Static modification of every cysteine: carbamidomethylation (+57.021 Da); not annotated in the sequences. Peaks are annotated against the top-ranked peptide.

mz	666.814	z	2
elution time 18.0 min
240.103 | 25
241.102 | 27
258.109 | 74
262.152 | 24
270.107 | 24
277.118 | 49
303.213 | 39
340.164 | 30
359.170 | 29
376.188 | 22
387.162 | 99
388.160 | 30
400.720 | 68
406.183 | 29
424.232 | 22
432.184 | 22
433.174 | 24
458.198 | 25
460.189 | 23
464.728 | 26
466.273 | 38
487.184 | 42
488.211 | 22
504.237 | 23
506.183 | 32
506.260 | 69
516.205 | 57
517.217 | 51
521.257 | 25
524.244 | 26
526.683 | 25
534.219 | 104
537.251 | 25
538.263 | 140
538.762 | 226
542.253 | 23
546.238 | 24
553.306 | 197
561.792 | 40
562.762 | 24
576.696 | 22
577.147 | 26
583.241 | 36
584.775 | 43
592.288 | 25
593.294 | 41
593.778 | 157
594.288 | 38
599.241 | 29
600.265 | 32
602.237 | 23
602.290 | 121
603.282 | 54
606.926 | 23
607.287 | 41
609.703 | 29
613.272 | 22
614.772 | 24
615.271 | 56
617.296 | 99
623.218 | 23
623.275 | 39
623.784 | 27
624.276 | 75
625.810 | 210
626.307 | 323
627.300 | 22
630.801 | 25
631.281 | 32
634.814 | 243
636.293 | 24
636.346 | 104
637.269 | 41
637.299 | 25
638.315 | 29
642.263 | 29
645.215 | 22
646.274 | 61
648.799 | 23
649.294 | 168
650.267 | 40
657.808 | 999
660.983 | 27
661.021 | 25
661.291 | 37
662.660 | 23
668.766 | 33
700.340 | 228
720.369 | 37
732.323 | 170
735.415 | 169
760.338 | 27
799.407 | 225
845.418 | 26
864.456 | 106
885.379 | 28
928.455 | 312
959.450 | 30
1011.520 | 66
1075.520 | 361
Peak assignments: [(657.808, "prec-H2O^2"), (1075.520, "y8"), (928.455, "y7"), (634.814, "prec-CH4SO^2"), (700.340, "y5"), (799.407, "y6"), (553.306, "y4"), (735.415, "y6-CH4SO"), (593.778, "y9-NH3^2"), (538.263, "y8^2"), (602.290, "y9^2"), (864.456, "y7-CH4SO"), (534.219, "b4"), (636.346, "y5-CH4SO"), (387.162, "b3-H2O"), (258.109, "b2"), (506.260, "y8-CH4SO^2"), (1011.520, "y8-CH4SO"), (516.205, "b4-H2O"), (615.271, "b5-H2O"), (277.118, "FE internal"), (593.294, "y9-H2O^2"), (303.213, "y2"), (466.273, "y3"), (464.728, "y7^2"), (376.188, "FEV internal")]
Plausible peptides:
- EQFEVM[+15.9949]SYKR	0.99
PTMs: oxidation on M6
Formula: C58H89N15O19S
Explained intensity: 56%
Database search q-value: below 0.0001
From protein: Small ribosomal subunit protein uS10 (rpsJ, A0ABY0LZJ7)
Observed mass: 1331.613 Da
Order not shown by the fragments: K9-R10

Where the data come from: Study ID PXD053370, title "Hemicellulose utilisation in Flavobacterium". The biological source of the sample is Flavobacterium sp. F52. Sample details: material: whole cells; medium: minimal A medium with glucose. Digestion of the proteins employed trypsin. Measurements were performed with Orbitrap Fusion as the instrument.